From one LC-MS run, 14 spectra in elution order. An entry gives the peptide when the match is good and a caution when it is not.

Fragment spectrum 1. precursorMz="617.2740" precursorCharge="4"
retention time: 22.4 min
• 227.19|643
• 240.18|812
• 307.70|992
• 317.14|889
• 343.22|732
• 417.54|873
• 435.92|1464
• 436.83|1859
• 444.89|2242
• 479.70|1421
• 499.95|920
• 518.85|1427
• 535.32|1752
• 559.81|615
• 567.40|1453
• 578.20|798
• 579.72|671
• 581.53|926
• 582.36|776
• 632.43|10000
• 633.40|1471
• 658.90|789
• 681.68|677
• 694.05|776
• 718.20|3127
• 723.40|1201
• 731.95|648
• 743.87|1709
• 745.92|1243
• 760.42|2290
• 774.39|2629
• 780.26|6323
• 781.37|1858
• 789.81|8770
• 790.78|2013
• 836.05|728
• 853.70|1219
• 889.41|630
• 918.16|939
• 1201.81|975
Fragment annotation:
- 535.32: y5
- 632.43: y6
- 559.81: y10^2+
- 681.68: y12^2+
- 745.92: y13^2+
- 918.16: y16^2+
- 731.95: b14^2+
- 444.89: b9^2+ or y8^2+
- 760.42: y7 or b8
- 789.81: y14^2+ or b15^2+
- 853.70: y15^2+ or b16^2+
- 633.40: y6 M+1
Proposed peptides: {"KGEDGSGEKSEDQDDQKPGSSER isolated at M+1": 0.80}
Precursor neutral mass: 2465.067 Da (M+1 peak)

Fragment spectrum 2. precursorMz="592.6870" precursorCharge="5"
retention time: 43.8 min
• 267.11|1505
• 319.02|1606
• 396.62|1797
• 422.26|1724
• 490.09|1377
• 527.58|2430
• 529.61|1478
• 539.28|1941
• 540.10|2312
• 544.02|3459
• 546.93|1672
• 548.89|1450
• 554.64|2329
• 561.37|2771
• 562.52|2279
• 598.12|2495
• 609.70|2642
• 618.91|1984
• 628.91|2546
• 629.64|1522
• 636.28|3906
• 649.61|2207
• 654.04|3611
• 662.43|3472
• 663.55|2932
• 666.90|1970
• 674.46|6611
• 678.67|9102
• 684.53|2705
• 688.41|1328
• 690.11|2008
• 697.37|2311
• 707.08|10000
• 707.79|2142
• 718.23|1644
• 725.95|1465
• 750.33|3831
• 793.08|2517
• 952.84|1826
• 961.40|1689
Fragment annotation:
- 319.02: y3
- 561.37: y6
- 662.43: y7
- 618.91: y12^2+
- 636.28: y19^3+
- 674.46: y20^3+
- 707.08: y21^3+
- 527.58: b9^2+
- 690.11: b19^3+
- 961.40: y10-NH3
Proposed peptides: {"TM(+15.99)VVHEKPDDLGRGGNEESTKTGNAGSR isolated at M+1": 0.45, "TM(+15.99)VVHEKPDDLGRGGN(+0.98)EESTKTGNAGSR": 0.05}
Precursor neutral mass: 2958.399 Da (M+1 peak)

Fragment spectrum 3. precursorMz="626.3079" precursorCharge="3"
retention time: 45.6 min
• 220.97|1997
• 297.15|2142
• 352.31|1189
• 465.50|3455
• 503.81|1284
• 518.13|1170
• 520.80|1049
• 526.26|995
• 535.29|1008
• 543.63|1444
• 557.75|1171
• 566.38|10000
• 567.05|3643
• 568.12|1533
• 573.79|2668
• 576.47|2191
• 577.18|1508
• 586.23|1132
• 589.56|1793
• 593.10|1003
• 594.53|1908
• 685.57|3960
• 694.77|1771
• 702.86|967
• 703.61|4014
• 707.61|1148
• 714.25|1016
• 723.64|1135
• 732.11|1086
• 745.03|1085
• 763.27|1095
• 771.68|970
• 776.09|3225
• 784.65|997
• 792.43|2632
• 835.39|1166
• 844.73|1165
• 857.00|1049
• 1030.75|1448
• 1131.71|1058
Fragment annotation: none
Proposed peptides: unidentified
Precursor neutral mass: 1875.902 Da

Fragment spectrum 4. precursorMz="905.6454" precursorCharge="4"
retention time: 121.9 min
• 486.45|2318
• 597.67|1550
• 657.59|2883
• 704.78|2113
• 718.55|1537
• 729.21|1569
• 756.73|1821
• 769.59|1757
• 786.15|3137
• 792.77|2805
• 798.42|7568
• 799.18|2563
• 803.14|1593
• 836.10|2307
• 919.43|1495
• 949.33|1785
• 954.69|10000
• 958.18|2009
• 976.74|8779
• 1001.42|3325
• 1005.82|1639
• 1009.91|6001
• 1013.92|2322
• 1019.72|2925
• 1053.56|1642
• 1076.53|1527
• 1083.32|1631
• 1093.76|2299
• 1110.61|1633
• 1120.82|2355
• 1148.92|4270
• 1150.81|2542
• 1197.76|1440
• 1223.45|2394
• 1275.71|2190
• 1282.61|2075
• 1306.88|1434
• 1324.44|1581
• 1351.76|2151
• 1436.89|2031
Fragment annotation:
- 729.21: y7
- 718.55: y13^2+
- 954.69: y19^2+
- 1148.92: y22^2+
- 1120.82: y32^3+
- 949.33: b18^2+
- 1009.91: y20-H2O^2+
Proposed peptides: {"FLDEHPGGEEVLMEQ(+0.98)AGGDATESFEDVGHSSDAR": 0.30}
Precursor neutral mass: 3618.552 Da

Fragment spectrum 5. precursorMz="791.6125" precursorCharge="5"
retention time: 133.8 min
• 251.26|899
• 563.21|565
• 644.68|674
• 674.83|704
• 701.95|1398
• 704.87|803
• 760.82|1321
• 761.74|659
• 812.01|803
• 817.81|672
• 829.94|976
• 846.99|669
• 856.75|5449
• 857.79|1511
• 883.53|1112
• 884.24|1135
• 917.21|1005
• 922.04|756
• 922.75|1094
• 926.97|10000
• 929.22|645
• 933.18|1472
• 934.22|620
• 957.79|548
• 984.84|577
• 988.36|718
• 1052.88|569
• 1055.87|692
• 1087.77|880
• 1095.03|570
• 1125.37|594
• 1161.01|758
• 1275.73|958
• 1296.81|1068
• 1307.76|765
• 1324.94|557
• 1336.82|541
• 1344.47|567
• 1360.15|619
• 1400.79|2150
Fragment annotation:
- 644.68: y6
- 856.75: y8
- 984.84: y9
- 1055.87: y10
- 883.53: y16^2+
- 933.18: y17^2+
- 1125.37: y20^2+
- 1161.01: y21^2+
- 812.01: y22^3+
- 251.26: b2
- 817.81: b13^2+
- 917.21: b15^2+
- 1095.03: b18^2+
- 988.36: y18-H2O^2+
- 1336.82: y24-H2O^2+
- 857.79: y8 M+1
Proposed peptides: {"IHEEEVRELQEQLAQQQVHVEMDVAKPDLTAALR isolated at M+1": 0.60, "IHEEEVRELQEQLAQ(+0.98)QQVHVEMDVAKPDLTAALR": 0.10, "IHEEEVRELQEQLAQQQ(+0.98)VHVEMDVAKPDLTAALR": 0.10, "IHEEEVRELQEQLAQQ(+0.98)QVHVEMDVAKPDLTAALR": 0.05}
Precursor neutral mass: 3953.026 Da (M+1 peak)

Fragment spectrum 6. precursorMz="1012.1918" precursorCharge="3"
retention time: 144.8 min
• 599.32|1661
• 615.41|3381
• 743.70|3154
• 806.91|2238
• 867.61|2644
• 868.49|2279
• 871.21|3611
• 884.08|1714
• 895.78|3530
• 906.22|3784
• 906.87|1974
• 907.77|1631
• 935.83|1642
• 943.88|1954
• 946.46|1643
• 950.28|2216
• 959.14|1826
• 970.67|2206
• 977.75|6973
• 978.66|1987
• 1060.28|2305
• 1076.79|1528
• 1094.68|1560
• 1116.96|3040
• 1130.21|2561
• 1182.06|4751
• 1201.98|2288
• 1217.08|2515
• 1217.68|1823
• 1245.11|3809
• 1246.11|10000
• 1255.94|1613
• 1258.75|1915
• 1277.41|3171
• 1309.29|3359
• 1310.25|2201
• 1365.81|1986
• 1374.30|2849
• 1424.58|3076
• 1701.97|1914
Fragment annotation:
- 615.41: y6
- 977.75: y9
- 1076.79: y10
- 1116.96: y20^2+
- 1182.06: y21^2+
- 1217.08: y22^2+
- 1246.11: y23^2+
- 1374.30: y25^2+
- 1424.58: y26^2+
- 871.21: b16-H2O^2+
- 743.70: y7 or y14-H2O^2+
- 1201.98: b22-H2O^2+ or b22-NH3^2+
- 1258.75: y12-H2O or b23-H2O^2+
- 978.66: y9 M+1
Proposed peptides: {"SVTEQGAELSN(+0.98)EERNLLSVAYKNVVGAR": 0.45, "SVTEQ(+0.98)GAELSNEERNLLSVAYKNVVGAR": 0.25, "SVTEQGAELSNEERN(+0.98)LLSVAYKNVVGAR": 0.15}
Precursor neutral mass: 3033.554 Da

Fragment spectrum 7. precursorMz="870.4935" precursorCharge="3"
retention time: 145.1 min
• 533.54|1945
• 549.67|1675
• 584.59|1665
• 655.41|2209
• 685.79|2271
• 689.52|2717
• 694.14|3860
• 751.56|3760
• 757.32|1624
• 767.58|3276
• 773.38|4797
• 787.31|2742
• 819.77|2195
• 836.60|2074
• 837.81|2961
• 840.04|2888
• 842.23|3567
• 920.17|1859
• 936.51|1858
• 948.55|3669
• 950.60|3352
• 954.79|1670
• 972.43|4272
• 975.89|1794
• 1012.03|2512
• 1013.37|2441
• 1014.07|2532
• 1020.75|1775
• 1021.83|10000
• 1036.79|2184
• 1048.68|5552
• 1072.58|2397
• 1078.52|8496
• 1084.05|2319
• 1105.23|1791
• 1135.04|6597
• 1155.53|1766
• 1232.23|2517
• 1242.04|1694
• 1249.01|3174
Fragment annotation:
- 694.14: y12^2+
- 751.56: y13^2+
- 936.51: y17^2+
- 972.43: y18^2+
- 1021.83: y19^2+
- 1078.52: y20^2+
- 1135.04: y21^2+
Proposed peptides: {"LNIIIVAEGAIDTQNKPITSEQIK isolated at M+1": 0.45, "LNIIIVAEGAIDTQN(+0.98)KPITSEQIK": 0.20, "LNIIIVAEGAIDTQNKPITSEQ(+0.98)IK": 0.10, "LNIIIVAEGAIDTQ(+0.98)NKPITSEQIK": 0.10}
Precursor neutral mass: 2608.459 Da (M+1 peak)

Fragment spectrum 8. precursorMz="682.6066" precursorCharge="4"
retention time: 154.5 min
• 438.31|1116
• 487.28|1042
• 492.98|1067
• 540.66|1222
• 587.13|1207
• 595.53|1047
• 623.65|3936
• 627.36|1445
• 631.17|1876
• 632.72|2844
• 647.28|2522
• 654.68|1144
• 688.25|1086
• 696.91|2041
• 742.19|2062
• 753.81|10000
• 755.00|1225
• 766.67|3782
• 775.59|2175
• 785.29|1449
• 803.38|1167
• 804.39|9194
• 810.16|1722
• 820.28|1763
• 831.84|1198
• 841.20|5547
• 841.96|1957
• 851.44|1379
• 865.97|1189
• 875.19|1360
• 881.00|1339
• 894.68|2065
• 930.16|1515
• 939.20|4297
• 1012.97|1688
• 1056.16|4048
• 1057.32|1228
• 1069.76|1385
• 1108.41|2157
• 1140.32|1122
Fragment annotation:
- 696.91: y12^2+
- 753.81: y13^2+
- 810.16: y14^2+
- 939.20: y16^2+
- 1012.97: y17^2+
- 1056.16: y18^2+
- 766.67: y20^3+
- 804.39: y21^3+
- 487.28: b5
- 1108.41: b10
- 803.38: y7-H2O
Proposed peptides: {"TSQIGESFEEILEETVISTKKTEK isolated at M+1": 0.90}
PTMs: none; Formula: C118H196N28O45; Precursor neutral mass: 2726.397 Da (M+1 peak)

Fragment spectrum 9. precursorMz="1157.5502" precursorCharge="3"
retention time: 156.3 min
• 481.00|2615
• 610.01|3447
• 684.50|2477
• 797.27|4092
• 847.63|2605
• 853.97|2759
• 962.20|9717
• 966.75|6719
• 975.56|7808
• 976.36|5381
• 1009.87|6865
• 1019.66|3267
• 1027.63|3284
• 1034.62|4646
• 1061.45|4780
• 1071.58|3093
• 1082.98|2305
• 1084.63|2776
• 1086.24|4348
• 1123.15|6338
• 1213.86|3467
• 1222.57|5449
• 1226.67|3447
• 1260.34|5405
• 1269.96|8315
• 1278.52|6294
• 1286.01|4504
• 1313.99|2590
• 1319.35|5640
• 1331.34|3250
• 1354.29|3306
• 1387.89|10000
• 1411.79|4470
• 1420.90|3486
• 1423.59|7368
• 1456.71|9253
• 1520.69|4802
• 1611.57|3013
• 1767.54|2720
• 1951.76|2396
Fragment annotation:
- 1520.69: y28^2+
- 1071.58: y30^3+
- 962.20: b17^2+
- 1019.66: b19^2+
- 1269.96: b24^2+
- 1313.99: y12-H2O
Proposed peptides: {"QEDGEEYVC(+57.02)PMELGQASGGTSKKGFKPGLDVR isolated at M+1": 0.25, "SGEDQEVRAVVEDGSNGGSGSPSPGDTLPWNLEK": 0.10, "Q(+0.98)EDGEEYVC(+57.02)PMELGQASGGTSKKGFKPGLDVR": 0.05}
Precursor neutral mass: 3469.629 Da (M+1 peak)

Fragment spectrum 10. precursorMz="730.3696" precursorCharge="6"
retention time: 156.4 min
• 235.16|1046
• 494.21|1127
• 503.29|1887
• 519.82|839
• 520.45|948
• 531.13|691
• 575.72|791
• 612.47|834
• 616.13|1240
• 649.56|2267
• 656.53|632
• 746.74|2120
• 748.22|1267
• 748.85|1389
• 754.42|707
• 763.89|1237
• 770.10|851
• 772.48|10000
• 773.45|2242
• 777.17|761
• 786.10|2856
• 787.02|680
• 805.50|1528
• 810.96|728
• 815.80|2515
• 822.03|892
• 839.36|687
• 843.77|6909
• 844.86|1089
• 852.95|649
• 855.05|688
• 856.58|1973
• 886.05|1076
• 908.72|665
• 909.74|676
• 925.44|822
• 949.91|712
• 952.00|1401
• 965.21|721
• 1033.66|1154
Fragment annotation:
- 503.29: y4
- 616.13: y5
- 925.44: y8
- 519.82: y9^2+
- 786.10: y20^3+
- 772.48: b7
- 754.42: b7-H2O
- 773.45: b7 M+1
Proposed peptides: {"LATEKNDPHLC(+57.02)DFIETHYLNEQVEAIKELGDHITNLR isolated at M+1": 0.65}
Precursor neutral mass: 4376.174 Da (M+1 peak)

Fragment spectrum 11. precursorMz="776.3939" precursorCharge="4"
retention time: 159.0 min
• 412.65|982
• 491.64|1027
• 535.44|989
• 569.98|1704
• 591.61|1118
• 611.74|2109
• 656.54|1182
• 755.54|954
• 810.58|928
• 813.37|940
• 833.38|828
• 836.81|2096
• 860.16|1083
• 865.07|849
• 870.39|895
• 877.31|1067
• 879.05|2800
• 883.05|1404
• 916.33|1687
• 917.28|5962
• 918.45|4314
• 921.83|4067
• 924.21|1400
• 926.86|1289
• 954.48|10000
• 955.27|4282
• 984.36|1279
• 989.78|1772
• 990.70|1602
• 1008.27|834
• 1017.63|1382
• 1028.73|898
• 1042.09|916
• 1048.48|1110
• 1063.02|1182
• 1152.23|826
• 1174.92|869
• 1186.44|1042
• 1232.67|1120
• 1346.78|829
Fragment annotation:
- 656.54: y6
- 989.78: y9
- 1232.67: y11
- 917.28: y16^2+
- 883.05: y23^3+
- 954.48: y25^3+
- 535.44: b9^2+
- 879.05: b15^2+
- 1008.27: y18-H2O^2+
Proposed peptides: {"IKVDEFVTHSLPFDQINEAFDLMHAGK isolated at M+1": 0.70, "IKVDEFVTHSLPFDQIN(+0.98)EAFDLMHAGK": 0.10, "IKVDEFVTHSLPFDQ(+0.98)INEAFDLMHAGK": 0.05}
Precursor neutral mass: 3101.546 Da (M+1 peak)

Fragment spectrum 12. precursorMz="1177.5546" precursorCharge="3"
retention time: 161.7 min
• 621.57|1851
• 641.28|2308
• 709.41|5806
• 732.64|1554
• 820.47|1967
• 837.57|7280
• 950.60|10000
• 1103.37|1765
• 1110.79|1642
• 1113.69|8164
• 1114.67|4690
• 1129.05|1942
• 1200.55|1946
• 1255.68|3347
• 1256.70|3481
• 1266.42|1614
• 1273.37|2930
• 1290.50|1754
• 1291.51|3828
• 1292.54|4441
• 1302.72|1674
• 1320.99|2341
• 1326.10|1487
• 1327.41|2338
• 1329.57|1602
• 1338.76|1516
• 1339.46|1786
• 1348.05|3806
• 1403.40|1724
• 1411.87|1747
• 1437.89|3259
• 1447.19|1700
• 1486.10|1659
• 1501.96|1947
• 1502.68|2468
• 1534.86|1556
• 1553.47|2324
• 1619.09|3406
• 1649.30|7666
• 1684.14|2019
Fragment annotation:
- 709.41: y6
- 837.57: y7
- 950.60: y8
- 1113.69: y9
- 1255.68: y11
- 1292.54: y23^2+
- 1553.47: y27^2+
- 1437.89: b12
- 1103.37: b19^2+
- 1291.51: b23^2+
- 1348.05: b24^2+
- 1411.87: b25^2+
- 1447.19: b26^2+
- 1649.30: b29^2+
- 820.47: y7-NH3
- 1200.55: b22-H2O^2+
- 1338.76: b24-H2O^2+
- 1684.14: b30-H2O^2+
- 1114.67: y9 M+1
Proposed peptides: {"KSPLTIC(+57.02)FPEYTGSN(+0.98)TYEDAAAYIQAQFESK": 0.75}
Precursor neutral mass: 3529.642 Da

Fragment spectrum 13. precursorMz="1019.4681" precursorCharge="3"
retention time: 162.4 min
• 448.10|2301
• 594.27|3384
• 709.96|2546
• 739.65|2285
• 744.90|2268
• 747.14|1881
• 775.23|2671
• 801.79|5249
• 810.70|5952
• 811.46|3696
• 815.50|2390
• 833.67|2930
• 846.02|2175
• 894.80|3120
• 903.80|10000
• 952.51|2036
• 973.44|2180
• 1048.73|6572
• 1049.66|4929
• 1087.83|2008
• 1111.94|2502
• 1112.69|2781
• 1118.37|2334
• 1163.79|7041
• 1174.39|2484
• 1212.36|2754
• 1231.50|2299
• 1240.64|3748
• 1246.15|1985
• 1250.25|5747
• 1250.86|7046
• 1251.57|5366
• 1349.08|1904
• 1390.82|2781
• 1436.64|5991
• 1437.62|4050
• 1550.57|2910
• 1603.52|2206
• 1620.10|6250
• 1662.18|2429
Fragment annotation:
- 594.27: y5
- 1048.73: y9
- 1163.79: y10
- 1250.86: y11
- 1436.64: y12
- 833.67: b7
- 1620.10: b14
- 810.70: b14^2+
- 903.80: b15^2+
- 1174.39: b20^2+
- 815.50: b7-H2O
- 744.90: b13-H2O^2+
- 801.79: b14-H2O^2+
- 894.80: b15-H2O^2+
- 1390.82: y24^2+ or b24^2+
- 1049.66: y9 M+1
- 1437.62: y12 M+1
Proposed peptides: {"FKEPPAYGPMC(+57.02)DILWSDPLEDFGNEK isolated at M+1": 0.60, "FKEPPAYGPMC(+57.02)DILWSDPLEDFGN(+0.98)EK": 0.25}
Precursor neutral mass: 3055.382 Da (M+1 peak)

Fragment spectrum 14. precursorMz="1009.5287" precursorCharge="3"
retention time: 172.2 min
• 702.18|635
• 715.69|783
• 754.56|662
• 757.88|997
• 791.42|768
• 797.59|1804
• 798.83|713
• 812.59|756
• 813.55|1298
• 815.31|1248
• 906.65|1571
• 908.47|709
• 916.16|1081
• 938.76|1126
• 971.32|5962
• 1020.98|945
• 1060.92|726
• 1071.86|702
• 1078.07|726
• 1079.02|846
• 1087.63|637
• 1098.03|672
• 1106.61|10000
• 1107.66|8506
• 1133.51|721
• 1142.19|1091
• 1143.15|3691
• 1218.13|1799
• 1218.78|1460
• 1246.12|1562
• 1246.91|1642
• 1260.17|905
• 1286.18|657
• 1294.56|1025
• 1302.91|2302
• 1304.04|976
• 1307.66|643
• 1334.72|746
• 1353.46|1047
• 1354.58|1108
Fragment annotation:
- 906.65: y16^2+
- 971.32: y17^2+
- 1020.98: y18^2+
- 1078.07: y19^2+
- 1106.61: y20^2+
- 1142.19: y21^2+
- 1246.12: y23^2+
- 1302.91: y24^2+
- 1353.46: y25^2+
- 815.31: b8
- 754.56: y6-H2O
Proposed peptides: {"AHITLGC(+47.98)AGDVEAVQTGIDLLEIVRQEK": 0.40}
Precursor neutral mass: 3025.564 Da

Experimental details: The sample material stems from Bos taurus. Label-free shotgun proteomics of brain cortex from adult and aged dairy cattle to find proteins that change with aging. Five adult and five aged animals were compared, each run in technical duplicate. The sample: material: brain cortex; health: healthy; treatment: adult (7-12 years). Enzymatic digestion was performed using trypsin. Fragmentation: CID; instrument: LTQ Orbitrap. Fragment tolerance: 0.5 m/z.